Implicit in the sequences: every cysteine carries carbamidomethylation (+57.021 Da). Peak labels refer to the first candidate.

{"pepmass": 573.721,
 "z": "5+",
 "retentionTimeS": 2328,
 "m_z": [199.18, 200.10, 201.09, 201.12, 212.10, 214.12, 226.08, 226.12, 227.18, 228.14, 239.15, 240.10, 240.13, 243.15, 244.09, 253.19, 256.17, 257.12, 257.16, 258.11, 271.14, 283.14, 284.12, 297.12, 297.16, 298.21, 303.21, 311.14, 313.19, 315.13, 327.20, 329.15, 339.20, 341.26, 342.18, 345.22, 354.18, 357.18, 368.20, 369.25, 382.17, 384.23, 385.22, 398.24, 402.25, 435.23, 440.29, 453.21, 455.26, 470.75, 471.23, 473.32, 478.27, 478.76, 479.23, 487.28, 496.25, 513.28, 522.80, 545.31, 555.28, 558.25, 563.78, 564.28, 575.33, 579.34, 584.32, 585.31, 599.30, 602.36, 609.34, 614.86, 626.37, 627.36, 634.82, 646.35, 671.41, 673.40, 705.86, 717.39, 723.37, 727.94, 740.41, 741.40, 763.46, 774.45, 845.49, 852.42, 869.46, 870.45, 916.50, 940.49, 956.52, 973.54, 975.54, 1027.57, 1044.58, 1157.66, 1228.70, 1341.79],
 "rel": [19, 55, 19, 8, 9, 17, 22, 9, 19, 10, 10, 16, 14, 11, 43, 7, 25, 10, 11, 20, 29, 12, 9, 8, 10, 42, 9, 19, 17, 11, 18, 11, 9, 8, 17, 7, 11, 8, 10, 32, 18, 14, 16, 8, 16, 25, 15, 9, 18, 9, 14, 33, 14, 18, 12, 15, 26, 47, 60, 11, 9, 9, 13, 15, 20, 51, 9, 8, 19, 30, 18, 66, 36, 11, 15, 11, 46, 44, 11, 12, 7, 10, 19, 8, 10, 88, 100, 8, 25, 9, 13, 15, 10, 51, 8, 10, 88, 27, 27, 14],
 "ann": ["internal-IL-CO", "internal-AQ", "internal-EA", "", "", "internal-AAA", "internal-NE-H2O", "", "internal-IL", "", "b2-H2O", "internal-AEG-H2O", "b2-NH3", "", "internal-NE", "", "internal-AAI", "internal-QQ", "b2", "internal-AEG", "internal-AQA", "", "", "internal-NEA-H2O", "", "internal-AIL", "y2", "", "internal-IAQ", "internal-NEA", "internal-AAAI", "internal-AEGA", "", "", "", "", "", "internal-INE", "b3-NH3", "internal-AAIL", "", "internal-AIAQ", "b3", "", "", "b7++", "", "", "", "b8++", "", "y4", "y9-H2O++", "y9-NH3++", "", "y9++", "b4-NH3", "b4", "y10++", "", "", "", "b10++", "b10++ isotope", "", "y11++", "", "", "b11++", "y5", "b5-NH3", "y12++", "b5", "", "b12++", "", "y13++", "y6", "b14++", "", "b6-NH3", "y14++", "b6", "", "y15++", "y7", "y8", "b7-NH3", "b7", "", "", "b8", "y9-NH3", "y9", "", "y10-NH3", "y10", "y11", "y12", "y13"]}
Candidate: KQQQINEAEGAAAAILAIAQATAEGLRK
Match probability: 0.99
Modified residues: none
Elemental formula: C122H210N38O41
Theoretical neutral mass: 2863.5516 Da
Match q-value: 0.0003
Organism: Nitrospira moscoviensis
Order not shown by the fragments: K1-Q2, E9-G10, G25-L26, R27-K28

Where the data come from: Organism: Nitrospira moscoviensis. Sample details: strain: M-1; genome: NZ_CP011801.1; material: cells; medium: NOB mineral salts medium with nitrite; setting: membrane bioreactor, steady state; extract: membrane protein fraction (DDM solubilised). Enzyme: trypsin. The instrument in this experiment was Q Exactive.